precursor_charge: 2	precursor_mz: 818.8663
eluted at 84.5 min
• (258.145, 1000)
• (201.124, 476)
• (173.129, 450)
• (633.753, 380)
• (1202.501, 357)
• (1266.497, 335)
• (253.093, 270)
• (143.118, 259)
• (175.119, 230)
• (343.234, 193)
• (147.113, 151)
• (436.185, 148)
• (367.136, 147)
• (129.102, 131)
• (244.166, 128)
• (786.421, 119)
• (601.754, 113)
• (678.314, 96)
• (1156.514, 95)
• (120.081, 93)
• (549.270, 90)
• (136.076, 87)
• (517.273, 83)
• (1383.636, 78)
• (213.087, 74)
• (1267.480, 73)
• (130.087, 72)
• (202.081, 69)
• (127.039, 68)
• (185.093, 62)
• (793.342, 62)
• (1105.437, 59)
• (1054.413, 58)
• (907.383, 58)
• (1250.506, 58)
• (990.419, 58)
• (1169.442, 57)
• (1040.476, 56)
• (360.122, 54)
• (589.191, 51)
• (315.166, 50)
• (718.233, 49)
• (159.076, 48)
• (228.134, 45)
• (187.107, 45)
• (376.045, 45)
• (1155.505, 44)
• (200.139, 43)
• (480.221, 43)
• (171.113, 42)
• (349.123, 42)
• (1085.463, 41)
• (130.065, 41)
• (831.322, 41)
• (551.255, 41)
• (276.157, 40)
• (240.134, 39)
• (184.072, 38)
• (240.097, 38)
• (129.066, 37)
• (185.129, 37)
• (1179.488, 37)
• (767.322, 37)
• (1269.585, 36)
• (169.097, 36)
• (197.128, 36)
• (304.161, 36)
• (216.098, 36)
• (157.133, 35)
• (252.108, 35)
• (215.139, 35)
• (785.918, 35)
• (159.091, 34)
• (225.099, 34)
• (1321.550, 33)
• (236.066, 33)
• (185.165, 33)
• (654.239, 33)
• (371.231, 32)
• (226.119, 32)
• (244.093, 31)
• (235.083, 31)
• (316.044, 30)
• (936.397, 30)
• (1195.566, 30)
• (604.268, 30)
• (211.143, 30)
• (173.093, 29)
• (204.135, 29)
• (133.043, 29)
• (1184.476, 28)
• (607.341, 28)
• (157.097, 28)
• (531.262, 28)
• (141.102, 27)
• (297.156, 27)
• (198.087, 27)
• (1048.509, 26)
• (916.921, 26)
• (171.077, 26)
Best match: SIGIPDM[Oxidation]NDEIC[Carbamidomethyl]EK, probability 0.99
PTMs: oxidation on M7 and carbamidomethylation on C12; Chemical formula: C66H109N17O27S2; Bonds covered: 12 of 13; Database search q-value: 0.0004; Organism: Caenorhabditis elegans; Precursor neutral mass: 1635.718 Da; Cleavage: one end was not made by the enzyme; Stretches of unproven order: S1-I2
Matched peaks: 147.11 -> y1 | 276.16 -> y2 | 436.19 -> y3 | 549.27 -> y4 | 678.31 -> y5 | 793.34 -> y6 | 907.38 -> y7 | 1054.41 -> y8 | 1169.44 -> y9 | 1266.50 -> y10 | 633.75 -> y10 2+ | 201.12 -> b2 | 258.15 -> b3 | 371.23 -> b4 | 129.10 -> y1-H2O | 130.09 -> y1-NH3 | 531.26 -> y4-H2O | 990.42 -> y8-CH4SO | 1202.50 -> y10-CH4SO | 601.75 -> y10-CH4SO 2+ | 240.13 -> b3-H2O | 173.13 -> a2 | 343.23 -> a4 | 143.12 -> internal-IG-CO | 171.11 -> internal-IG | 185.09 -> internal-PD-CO | 211.14 -> internal-IP | 213.09 -> internal-PD | 360.12 -> internal-PDM[Oxidation] | 589.19 -> internal-PDM[Oxidation]ND | 718.23 -> internal-PDM[Oxidation]NDE | 133.04 -> imm(C(cam))

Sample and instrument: Species listed for the study: Caenorhabditis elegans and Homo sapiens. Digestion: trypsin. Fragmentation by HCD; spectra measured on Q Exactive HF.